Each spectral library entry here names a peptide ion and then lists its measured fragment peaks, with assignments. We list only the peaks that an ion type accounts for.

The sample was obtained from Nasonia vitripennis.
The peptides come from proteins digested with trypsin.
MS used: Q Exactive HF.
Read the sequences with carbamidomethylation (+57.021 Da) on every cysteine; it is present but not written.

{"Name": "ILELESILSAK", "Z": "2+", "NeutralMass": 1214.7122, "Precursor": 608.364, "peakList": [[84.045,28,"immonium E-H2O"],[84.081,38,"immonium K-NH3"],[86.097,999,"immonium L/I"],[102.055,45,"immonium E"],[129.102,71,"y1-H2O"],[147.112,66,"y1"],[199.180,738,"a2"],[201.123,97,"y2-NH3"],[215.138,78,"internal LE-CO"],[218.150,23,"y2"],[225.123,25,"internal LE-H2O"],[227.175,427,"b2"],[243.133,118,"internal LE"],[305.182,112,"y3"],[356.218,120,"b3"],[418.266,102,"y4"],[531.354,32,"y5"],[618.381,120,"y6"],[729.420,23,"y7-H2O"],[747.428,162,"y7"],[860.506,228,"y8"],[971.541,67,"y9-H2O"],[989.549,417,"y9"],[1102.636,88,"y10"]]}
Reliability: very strong

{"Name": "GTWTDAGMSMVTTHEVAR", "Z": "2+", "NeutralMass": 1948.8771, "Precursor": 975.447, "peakList": [[159.076,74,"b2"],[159.091,690,"immonium W"],[175.119,266,"y1"],[246.155,117,"y2"],[288.135,95,"internal TW"],[327.144,211,"b3-H2O"],[345.224,131,"y3"],[403.159,91,"internal WTD"],[428.190,103,"b4-H2O"],[446.200,117,"b4"],[474.266,114,"y4"],[543.221,112,"b5-H2O"],[561.231,84,"b5"],[611.325,232,"y5"],[614.253,134,"b6-H2O"],[632.268,76,"b6"],[659.815,70,"y12++"],[671.274,118,"b7-H2O"],[689.290,75,"b7"],[695.335,170,"y13++"],[712.373,246,"y6"],[752.853,93,"y14++"],[803.369,224,"y15++"],[813.420,566,"y7"],[896.409,132,"y16++"],[912.490,454,"y8"],[966.442,208,"parent-H2O++"],[1043.531,402,"y9"],[1130.562,895,"y10"],[1261.599,360,"y11"],[1300.616,71,"y12-H2O"],[1318.623,999,"y12"],[1389.659,496,"y13"],[1504.684,442,"y14"],[1605.729,283,"y15"]]}
Reliability: very strong

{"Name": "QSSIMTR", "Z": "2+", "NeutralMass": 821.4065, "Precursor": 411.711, "peakList": [[60.045,61,"immonium S"],[74.061,107,"immonium T"],[84.045,112,"immonium Q-NH3"],[86.097,999,"immonium L/I"],[101.071,132,"a1"],[104.053,29,"immonium M"],[112.087,63,"immonium R-NH3"],[158.092,60,"y1-NH3"],[173.128,128,"internal SI-CO"],[175.119,330,"y1"],[188.103,52,"a2"],[198.087,110,"b2-H2O"],[199.070,27,"b2-NH3"],[201.123,57,"internal SI"],[216.097,29,"b2"],[276.166,191,"y2"],[399.185,26,"b4-NH3"],[402.703,666,"parent-H2O++"],[407.206,519,"y3"],[520.291,101,"y4"],[607.322,181,"y5"],[694.361,70,"y6"]]}
Reliability: very strong